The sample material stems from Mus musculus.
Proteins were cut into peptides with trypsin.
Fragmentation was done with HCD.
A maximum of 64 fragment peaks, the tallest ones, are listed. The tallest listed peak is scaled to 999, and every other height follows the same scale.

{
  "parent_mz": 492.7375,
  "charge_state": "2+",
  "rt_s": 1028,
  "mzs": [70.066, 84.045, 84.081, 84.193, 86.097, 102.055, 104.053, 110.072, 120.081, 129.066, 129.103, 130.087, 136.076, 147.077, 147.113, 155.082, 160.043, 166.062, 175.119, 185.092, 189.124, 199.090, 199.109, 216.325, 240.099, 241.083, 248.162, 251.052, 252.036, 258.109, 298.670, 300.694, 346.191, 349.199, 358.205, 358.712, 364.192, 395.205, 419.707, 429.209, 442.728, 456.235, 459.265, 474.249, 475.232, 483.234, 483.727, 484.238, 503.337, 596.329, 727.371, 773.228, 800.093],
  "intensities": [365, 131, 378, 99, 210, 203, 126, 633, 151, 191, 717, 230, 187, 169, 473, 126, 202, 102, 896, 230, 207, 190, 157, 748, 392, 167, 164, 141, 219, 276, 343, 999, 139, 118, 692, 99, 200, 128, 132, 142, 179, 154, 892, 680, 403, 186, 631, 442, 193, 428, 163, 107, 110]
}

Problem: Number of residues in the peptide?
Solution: 8 residues long.

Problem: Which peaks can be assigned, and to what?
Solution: 175.119 -> y1 | 459.265 -> y4 | 596.329 -> y5 | 298.670 -> y5^2 | 727.371 -> y6 | 364.192 -> y6^2 | 258.109 -> b2 | 419.707 -> y7-NH3^2 | 240.099 -> b2-H2O | 241.083 -> b2-NH3 | 102.055 -> a1 | 483.727 -> precursor-H2O^2 | 84.045 -> immonium E-H2O | 104.053 -> immonium M | 110.072 -> immonium H

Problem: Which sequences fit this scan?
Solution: EQMHGVQR, 90%